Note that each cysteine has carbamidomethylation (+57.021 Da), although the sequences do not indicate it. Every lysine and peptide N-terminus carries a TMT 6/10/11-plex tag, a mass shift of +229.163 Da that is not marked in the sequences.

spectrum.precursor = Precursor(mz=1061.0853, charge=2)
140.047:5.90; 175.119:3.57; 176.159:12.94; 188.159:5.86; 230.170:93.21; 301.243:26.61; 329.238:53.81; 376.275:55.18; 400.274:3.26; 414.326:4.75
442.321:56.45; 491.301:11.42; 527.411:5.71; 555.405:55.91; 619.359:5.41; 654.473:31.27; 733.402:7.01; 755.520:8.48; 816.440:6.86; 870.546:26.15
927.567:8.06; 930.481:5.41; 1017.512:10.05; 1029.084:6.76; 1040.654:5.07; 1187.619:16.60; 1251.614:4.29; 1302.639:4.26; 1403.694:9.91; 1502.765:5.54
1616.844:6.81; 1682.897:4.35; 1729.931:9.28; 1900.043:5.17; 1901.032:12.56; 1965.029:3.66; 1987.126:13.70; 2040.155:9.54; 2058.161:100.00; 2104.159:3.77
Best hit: VLLVTDGLSNM(+15.99)NQDK, 0.99
Calculated monoisotopic mass: 2120.1553 Da; Mass error: +0.4 ppm; Bonds covered: 12 of 14; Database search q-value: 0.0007; Protein: VWFA domain-containing protein (NEMVEDRAFT_v1g199049, A7RLX4); Neutral mass: 2120.156 Da
Identified fragments:
230.17,cleaved tag
301.24,a1
329.24,b1
376.28,y1
414.33,a2
442.32,b2
491.30,y2
527.41,a3
555.41,b3
619.36,y3
654.47,b4
733.40,y4
755.52,b5
816.44,y5-CH4SO
870.55,b6
927.57,b7
930.48,y6-CH4SO
1017.51,y7-CH4SO
1029.08,prec-CH4SO²⁺
1040.65,b8
1187.62,y9-CH4SO
1251.61,y9
1302.64,y10-CH4SO
1403.69,y11-CH4SO
1502.77,y12-CH4SO

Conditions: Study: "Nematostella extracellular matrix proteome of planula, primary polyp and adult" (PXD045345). Sampled organism(s): Nematostella vectensis. Proteolysis: trypsin. Data were collected on Q Exactive.